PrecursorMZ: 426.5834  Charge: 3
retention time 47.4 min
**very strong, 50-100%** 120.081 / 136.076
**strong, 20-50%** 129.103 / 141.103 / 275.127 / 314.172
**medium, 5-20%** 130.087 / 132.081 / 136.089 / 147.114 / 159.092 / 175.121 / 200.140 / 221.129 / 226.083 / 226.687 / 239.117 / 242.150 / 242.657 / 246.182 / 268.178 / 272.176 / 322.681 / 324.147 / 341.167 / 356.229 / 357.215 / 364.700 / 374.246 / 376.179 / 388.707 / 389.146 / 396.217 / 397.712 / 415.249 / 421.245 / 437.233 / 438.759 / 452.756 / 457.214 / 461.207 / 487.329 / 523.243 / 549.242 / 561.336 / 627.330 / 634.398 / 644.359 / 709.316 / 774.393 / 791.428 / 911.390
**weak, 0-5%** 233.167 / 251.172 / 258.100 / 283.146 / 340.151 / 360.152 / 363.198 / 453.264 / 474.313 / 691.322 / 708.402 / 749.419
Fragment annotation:
147.114 y1 +K
246.182 y2 +V
374.246 y3 +Q
487.329 y4 +I
634.398 y5 +F
749.419 y6 +D
644.359 b5
322.681 b5++
791.428 b6 +F
396.217 b6++
452.756 b7++ +I
129.103 y1-H2O
130.087 y1-NH3
356.229 y3-H2O
357.215 y3-NH3
268.178 b2-NH3
415.249 b3-NH3
627.330 b5-NH3
314.172 b5-NH3++
774.393 b6-NH3
120.081 immonium F
Likeliest peptide: KRFPDFIQVK
Assignment confidence: very strong
Calculated mass: 1276.7292 Da | Mass error: -0.6 ppm | Bond coverage: 6 of 9 | Taxon: Homo sapiens

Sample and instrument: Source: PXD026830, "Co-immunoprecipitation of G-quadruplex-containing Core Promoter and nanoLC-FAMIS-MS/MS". The sample originates from Homo sapiens. Recorded for this sample: strain: HEK293T; material: nuclear extract; extract: pull-down with biotinylated G4-containing core promoter DNA; treatment: vehicle (DMSO). Enzyme: trypsin. Fragmentation by HCD; spectra measured on Orbitrap Exploris 480.